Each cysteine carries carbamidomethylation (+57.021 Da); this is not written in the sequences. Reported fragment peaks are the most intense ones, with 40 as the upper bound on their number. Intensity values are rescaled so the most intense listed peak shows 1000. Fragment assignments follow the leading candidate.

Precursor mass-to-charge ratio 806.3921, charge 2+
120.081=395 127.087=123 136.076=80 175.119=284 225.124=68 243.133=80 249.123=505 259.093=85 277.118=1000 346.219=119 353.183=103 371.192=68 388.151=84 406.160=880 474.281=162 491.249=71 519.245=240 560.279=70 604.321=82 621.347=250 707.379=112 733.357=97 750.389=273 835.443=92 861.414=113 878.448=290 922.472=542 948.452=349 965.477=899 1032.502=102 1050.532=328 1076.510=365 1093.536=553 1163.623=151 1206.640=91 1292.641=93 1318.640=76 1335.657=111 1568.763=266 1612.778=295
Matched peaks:
| m/z | ion |
|---|---|
| 175.119 | y1 |
| 346.219 | y2 |
| 474.281 | y3 |
| 621.347 | y4 |
| 750.389 | y5 |
| 878.448 | y6 |
| 965.477 | y7 |
| 1093.536 | y8 |
| 1335.657 | y10 |
| 277.118 | b2 |
| 406.160 | b3 |
| 519.245 | b4 |
| 604.321 | y4-17 |
| 733.357 | y5-17 |
| 861.414 | y6-17 |
| 948.452 | y7-17 |
| 1076.510 | y8-17 |
| 1318.640 | y10-17 |
| 388.151 | b3-18 |
| 249.123 | a2 |
| 491.249 | a4 |
| 225.124 | int. EL-18 |
| 243.133 | int. EL |
| 259.093 | int. EE |
| 353.183 | int. ELQ-18 |
| 371.192 | int. ELQ |
| 120.081 | imm(F) |
Best candidate: FEELQSQEFQK[+43.0058]R
Confidence: 90%
Formula: C70H106N20O24
Monoisotopic mass: 1610.7689 Da
Source protein: Energy-dependent translational throttle protein EttA (ettA, A0A069PXD9)
Measured neutral mass: 1610.770 Da
Residues whose order the peaks leave open: F1-E2

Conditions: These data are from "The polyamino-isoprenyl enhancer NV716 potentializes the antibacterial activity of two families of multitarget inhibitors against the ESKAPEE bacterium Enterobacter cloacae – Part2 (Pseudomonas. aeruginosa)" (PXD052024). Organism of origin: Pseudomonas aeruginosa BWHPSA046. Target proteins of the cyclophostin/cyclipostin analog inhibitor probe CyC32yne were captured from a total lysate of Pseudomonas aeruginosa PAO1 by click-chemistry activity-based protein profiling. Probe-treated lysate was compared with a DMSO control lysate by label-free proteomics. The sample: strain: PAO1; material: total cell lysate; extract: streptavidin enrichment of desthiobiotin-clicked proteins. The proteins were cleaved with trypsin. Acquisition was done on Q Exactive Plus. Where isotope peaks gave a fragment's charge, it was converted to its singly charged m/z.